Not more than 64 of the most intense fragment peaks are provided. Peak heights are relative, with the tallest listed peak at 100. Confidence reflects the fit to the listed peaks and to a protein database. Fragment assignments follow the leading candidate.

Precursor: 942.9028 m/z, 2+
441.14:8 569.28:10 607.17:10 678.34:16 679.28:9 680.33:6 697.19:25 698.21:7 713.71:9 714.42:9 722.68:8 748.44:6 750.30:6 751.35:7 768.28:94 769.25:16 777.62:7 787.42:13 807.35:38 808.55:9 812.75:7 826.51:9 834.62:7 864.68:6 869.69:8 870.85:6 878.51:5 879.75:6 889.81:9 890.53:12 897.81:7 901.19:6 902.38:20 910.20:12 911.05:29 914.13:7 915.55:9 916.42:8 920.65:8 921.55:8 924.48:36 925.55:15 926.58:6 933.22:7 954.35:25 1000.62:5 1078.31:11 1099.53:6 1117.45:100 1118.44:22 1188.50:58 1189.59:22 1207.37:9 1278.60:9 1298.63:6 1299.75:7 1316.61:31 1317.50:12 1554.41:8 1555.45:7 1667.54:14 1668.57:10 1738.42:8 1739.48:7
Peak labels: 441.14 = b4, 569.28 = b5, 607.17 = y5, 678.34 = y6, 697.19 = b6, 698.21 = b6 isotope, 750.30 = b7-H2O, 751.35 = b7-NH3, 768.28 = b7, 769.25 = b7 isotope, 787.42 = y13(2+), 807.35 = y7, 878.51 = y15-H2O(2+), 954.35 = y8, 1078.31 = b9, 1099.53 = y9-H2O, 1117.45 = y9, 1118.44 = y9 isotope, 1188.50 = y10, 1189.59 = y10 isotope, 1207.37 = b10, 1298.63 = y11-H2O, 1316.61 = y11, 1317.50 = y11 isotope, 1554.41 = b13, 1555.45 = b13 isotope, 1667.54 = b14, 1668.57 = b14 isotope
First choice: [-17.0265]-QAEEQQAYM[+15.9949]EAM[+15.9949]ELAK, probability 99%
PTMs: cyclisation to pyroglutamate on the N-terminus, oxidation on M9 and oxidation on M12; Precursor mass error: -0.4 ppm; Intensity explained: 63%; Neutral mass: 1883.791 Da

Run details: The proteins underwent trypsin digestion. The spectra come from LTQ Orbitrap Velos, and fragmentation was by CID. Fragments were measured at unit resolution, so match them within 0.5 m/z.